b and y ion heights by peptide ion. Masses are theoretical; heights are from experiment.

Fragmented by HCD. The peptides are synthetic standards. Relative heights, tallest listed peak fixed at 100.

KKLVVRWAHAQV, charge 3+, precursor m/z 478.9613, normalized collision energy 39
118.09 13 y1
129.10 100 b2²⁺
246.14 8 y2
257.20 6 b2
317.18 2 y3
370.28 2 b3
454.24 3 y4
491.32 14 b8²⁺
525.28 2 y5
559.85 26 b9²⁺
589.84 3 y10²⁺
595.37 15 b10²⁺
653.89 3 y11²⁺
724.52 1 b6
867.46 2 y7
966.53 3 y8
981.64 3 b8
1065.60 3 y9
1178.68 1 y10

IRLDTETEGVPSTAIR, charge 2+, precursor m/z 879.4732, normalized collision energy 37
175.12 82 y1
270.19 24 b2
288.20 6 y2
359.24 12 y3
498.30 100 b4
508.26 6 b9²⁺
644.37 71 y6
728.39 18 b6
743.44 6 y7
800.46 59 y8
822.93 6 y15²⁺
829.44 6 b7
929.51 24 y9
958.48 24 b8
1015.51 41 b9
1030.55 47 y10
1114.57 71 b10
1159.60 18 y11
1260.64 76 y12
1375.67 24 y13
1470.74 18 b14
1488.75 35 y14

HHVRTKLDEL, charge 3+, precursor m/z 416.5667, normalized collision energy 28
132.10 79 y1
138.07 4 b2²⁺
265.65 4 b4²⁺
275.13 33 b2
380.22 15 b6²⁺
436.76 24 b7²⁺
487.29 11 y8²⁺
494.28 91 b8²⁺
555.82 45 y9²⁺
558.80 100 b9²⁺

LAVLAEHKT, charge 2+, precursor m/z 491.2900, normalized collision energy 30
120.07 9 y1
185.13 100 b2
248.16 12 y2
284.20 48 b3
293.15 1 y5²⁺
349.70 12 y6²⁺
385.22 26 y3
397.28 5 b4
399.23 45 y7²⁺
431.76 2 b8²⁺
434.75 24 y8²⁺
468.32 1 b5
514.26 13 y4
585.30 61 y5
597.36 2 b6
698.38 75 y6
734.42 2 b7
797.45 56 y7
868.49 26 y8

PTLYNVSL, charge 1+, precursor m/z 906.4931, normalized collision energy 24
312.19 7 b3
475.26 12 b4
589.30 28 b5
595.31 7 y5
688.37 100 b6
708.39 4 y6
775.40 29 b7

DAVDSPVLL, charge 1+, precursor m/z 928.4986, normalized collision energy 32
187.07 34 b2
245.19 46 y2
286.14 32 b3
401.17 21 b4
441.31 100 y4
488.20 47 b5
528.34 10 y5
585.25 40 b6
684.32 35 b7
797.40 10 b8

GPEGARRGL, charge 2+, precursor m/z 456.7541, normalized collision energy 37
155.08 100 b2
284.12 24 b3
315.20 81 y6²⁺
345.22 14 y3
362.70 14 b7²⁺
391.21 24 b8²⁺
428.24 14 y8²⁺
724.38 19 b7
758.43 10 y7

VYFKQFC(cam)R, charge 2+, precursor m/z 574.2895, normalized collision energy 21
175.12 7 y1
263.14 42 b2
335.15 5 y2
369.69 10 y5²⁺
410.21 12 b3
443.22 100 y6²⁺
482.22 18 y3
524.76 50 y7²⁺
538.30 9 b4
610.28 56 y4
666.36 8 b5
738.37 33 y5
813.43 2 b6
885.44 52 y6
973.46 4 b7
1048.50 3 y7